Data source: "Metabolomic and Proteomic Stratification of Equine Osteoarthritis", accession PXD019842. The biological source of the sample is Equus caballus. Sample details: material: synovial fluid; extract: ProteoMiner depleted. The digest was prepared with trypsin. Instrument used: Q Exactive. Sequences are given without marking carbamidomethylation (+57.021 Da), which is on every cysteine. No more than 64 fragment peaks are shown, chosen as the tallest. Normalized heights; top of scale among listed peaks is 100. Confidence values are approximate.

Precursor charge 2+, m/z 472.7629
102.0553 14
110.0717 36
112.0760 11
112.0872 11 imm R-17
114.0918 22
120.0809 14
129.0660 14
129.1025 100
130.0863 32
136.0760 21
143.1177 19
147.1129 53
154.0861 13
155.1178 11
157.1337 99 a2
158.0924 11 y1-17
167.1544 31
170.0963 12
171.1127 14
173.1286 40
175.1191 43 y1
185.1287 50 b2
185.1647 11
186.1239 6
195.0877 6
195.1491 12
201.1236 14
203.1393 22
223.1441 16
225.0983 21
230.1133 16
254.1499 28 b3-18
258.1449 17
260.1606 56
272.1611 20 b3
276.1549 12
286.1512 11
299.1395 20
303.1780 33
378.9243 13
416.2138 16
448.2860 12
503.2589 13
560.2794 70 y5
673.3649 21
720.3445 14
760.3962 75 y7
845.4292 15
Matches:
1. IASISNSPR (prob. 0.99)
Mods: none | Elemental formula: C39H69N13O14 | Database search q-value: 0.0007 | Source protein: Membrane integral NOTCH2 associated receptor 1 (MINAR1, A0A3Q2I9N2) | Position in protein: 724-732 | Species: Equus caballus | Observed mass: 943.511 Da | Order taken from the database: I1-A2, S5-P8